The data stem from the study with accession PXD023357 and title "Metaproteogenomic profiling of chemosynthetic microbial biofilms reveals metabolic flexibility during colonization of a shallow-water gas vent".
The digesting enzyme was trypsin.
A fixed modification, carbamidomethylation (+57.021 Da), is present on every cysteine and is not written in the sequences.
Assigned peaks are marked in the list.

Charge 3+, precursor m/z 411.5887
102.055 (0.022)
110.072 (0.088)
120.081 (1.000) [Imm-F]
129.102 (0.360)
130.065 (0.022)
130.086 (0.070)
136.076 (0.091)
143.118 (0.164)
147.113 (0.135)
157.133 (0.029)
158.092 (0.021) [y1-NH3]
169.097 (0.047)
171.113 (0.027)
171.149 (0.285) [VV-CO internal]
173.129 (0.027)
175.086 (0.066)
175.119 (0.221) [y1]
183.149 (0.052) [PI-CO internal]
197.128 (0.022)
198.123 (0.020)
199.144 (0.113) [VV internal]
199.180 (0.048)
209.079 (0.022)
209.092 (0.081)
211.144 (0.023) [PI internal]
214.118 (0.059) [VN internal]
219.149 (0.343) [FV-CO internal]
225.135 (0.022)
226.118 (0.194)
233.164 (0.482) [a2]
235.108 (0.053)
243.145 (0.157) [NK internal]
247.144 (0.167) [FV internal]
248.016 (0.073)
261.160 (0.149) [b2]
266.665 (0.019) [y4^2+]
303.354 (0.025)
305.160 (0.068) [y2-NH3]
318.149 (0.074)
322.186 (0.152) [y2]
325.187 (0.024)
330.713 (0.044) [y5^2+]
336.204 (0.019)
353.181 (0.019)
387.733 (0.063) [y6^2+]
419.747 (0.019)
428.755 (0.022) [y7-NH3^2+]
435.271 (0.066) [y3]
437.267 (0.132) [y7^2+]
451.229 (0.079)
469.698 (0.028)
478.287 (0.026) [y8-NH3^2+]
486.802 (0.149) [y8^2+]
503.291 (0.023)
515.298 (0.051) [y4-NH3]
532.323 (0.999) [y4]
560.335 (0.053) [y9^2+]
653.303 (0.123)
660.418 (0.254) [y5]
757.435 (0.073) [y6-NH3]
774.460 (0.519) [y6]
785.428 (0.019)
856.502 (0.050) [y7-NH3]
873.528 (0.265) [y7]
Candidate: LFVVNKPIFR
ID confidence: secure
Formula: C61H97N15O12; Monoisotopic mass: 1231.7441 Da; Intensity explained: 74%; Bonds covered: 9 of 9; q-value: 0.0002